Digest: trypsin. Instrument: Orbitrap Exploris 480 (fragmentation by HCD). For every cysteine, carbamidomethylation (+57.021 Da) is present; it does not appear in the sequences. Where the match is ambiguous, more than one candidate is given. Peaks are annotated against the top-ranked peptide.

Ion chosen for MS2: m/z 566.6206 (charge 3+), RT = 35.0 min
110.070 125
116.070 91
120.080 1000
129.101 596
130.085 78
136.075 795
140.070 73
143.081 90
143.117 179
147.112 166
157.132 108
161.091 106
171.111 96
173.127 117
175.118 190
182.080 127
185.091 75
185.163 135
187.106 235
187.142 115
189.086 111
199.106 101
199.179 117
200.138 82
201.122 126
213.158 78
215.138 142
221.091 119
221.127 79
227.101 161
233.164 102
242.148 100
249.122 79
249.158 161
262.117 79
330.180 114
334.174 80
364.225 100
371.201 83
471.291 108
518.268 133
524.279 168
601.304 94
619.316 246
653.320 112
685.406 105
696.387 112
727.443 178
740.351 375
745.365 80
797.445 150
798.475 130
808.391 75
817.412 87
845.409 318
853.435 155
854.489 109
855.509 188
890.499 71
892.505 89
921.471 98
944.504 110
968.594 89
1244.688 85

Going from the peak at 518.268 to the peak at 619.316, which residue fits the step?
A gap of 101.048 fits threonine (T), residue mass 101.048.

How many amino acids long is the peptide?
14 amino acid residues.

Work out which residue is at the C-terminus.
It is arginine (R).

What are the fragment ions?
b_2-NH3^2 = 120.080, Imm-Y = 136.075, y_1 = 175.118, b_3 = 371.201, b_4 = 518.268, y_4 = 524.279, b_5-H2O = 601.304, b_5 = 619.316, y_5 = 653.320, y_6 = 740.351, a_7 = 817.412, b_7 = 845.409, y_7 = 853.435

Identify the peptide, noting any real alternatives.
RVDFTPEISESVYR, 99%

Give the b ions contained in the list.
b3, b4, b5 and b7.

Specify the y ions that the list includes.
y1, y4, y5, y6 and y7.